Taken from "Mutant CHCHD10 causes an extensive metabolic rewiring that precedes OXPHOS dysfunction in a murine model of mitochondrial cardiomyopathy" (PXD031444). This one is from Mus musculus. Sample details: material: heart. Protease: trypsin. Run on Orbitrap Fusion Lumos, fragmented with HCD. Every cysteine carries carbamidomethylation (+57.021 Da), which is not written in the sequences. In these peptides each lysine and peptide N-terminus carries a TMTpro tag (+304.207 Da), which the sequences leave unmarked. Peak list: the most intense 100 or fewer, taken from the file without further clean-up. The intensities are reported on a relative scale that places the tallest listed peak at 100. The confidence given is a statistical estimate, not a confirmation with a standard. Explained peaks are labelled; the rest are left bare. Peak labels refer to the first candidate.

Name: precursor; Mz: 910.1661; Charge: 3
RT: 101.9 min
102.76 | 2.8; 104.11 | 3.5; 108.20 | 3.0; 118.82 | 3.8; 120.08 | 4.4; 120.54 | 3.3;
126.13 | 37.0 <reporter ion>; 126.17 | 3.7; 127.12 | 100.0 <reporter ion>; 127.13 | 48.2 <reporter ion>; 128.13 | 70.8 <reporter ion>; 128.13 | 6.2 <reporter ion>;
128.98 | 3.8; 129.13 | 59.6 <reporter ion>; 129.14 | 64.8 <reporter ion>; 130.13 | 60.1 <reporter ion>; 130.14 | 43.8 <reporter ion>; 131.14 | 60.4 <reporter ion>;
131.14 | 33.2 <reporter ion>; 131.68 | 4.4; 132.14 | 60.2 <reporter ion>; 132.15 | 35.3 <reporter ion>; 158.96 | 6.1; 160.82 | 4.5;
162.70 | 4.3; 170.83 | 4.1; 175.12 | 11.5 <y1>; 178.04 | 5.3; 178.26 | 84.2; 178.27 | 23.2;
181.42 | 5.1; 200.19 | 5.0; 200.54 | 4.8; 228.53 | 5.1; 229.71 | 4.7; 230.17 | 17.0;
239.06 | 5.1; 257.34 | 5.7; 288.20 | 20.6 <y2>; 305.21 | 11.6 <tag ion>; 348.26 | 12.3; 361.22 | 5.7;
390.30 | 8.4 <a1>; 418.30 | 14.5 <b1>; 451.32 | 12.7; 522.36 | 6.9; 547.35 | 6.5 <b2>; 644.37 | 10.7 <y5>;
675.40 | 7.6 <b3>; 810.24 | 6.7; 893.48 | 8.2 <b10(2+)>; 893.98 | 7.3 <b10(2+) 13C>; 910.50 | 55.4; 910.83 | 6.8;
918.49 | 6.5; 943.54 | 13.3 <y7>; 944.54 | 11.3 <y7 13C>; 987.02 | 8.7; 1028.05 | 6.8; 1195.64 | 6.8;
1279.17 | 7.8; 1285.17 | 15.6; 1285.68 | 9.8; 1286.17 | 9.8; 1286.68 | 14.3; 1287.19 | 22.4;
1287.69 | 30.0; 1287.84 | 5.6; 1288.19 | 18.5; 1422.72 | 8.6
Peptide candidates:
  LEQAEKGYEEWLLNEIR, probability 0.90
Calculated mass: 2727.4729 Da
Precursor mass error: +1.3 ppm
Bond coverage: 7 of 16
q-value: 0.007
Neutral mass: 2727.476 Da
Residues whose order the peaks leave open: A4-E10, W11-L12, L13-E15